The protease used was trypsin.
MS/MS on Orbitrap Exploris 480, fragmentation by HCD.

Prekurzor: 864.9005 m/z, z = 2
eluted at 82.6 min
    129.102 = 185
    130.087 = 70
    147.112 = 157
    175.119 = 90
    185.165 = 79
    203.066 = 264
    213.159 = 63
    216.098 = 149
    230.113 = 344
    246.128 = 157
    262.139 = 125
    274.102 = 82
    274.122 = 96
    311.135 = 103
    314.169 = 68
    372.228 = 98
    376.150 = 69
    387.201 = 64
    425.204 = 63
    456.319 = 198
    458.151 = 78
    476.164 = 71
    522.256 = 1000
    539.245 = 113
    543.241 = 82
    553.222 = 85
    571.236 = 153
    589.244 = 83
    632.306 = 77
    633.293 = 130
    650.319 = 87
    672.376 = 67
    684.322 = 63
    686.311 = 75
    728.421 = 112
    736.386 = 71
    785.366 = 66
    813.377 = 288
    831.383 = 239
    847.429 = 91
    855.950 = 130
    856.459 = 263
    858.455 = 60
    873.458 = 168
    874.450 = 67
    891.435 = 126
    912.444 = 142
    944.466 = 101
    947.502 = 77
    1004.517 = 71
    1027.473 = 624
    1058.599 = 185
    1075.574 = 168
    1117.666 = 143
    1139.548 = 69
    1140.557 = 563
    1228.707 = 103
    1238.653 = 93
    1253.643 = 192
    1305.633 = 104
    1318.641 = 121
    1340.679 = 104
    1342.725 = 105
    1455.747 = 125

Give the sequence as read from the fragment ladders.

With m/z 864.9005 and charge 2+, the precursor has a neutral mass of 1727.786 Da.

y-ion ladder, read starting at the C-terminus, from H2O plus a proton (19.018):
y1 147.112: +128.094 = K
y2 262.139: +115.027 = D
y3 425.204: +163.065 = Y
y4 522.256: +97.052 = P
y5 650.319: +128.063 = Q
y6 813.377: +163.058 = Y
y7 912.444: +99.067 = V
y8 1027.473: +115.029 = D
y9 1140.557: +113.084 = L/I
y10 1253.643: +113.086 = L/I
y11 1340.679: +87.036 = S
Gap from the last y ion to MH+: 388.11 = a gap (residues unknown)

b series, reading in from the N-terminus, initial value a proton (1.007):
b2 203.066: +202.059 = possibly A + M, or D + S
b3 274.102: +71.036 = A
b5 476.164: +202.062 = possibly A + M, or D + S
b6 589.244: +113.080 = L/I

b 274.102 plus y 1340.679 differs from the neutral mass plus two protons by 115.02 = a mass that would fit D

What the steps support is {202.059}A{115.02}SLLDVYQPYDK; they leave the rest open. I and L are not distinguished.

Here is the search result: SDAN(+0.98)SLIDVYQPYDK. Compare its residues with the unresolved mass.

202.059 Da is SD, whose residues add up to 202.059.
115.02 Da is N(+0.98), whose residues add up to 115.027.
Whole peptide: calculated 1727.789 Da, measured 1727.786.

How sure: very strong
Annotation: 147.11 (y1) | 262.14 (y2) | 425.20 (y3) | 522.26 (y4) | 650.32 (y5) | 813.38 (y6) | 912.44 (y7) | 1027.47 (y8) | 1140.56 (y9) | 1253.64 (y10) | 1340.68 (y11) | 203.07 (b2) | 274.10 (b3) | 476.16 (b5) | 589.24 (b6) | 129.10 (y1-H2O) | 130.09 (y1-NH3) | 632.31 (y5-H2O) | 633.29 (y5-NH3) | 458.15 (b5-H2O) | 571.24 (b6-H2O) | 684.32 (b7-H2O) | 376.15 (internal PYD)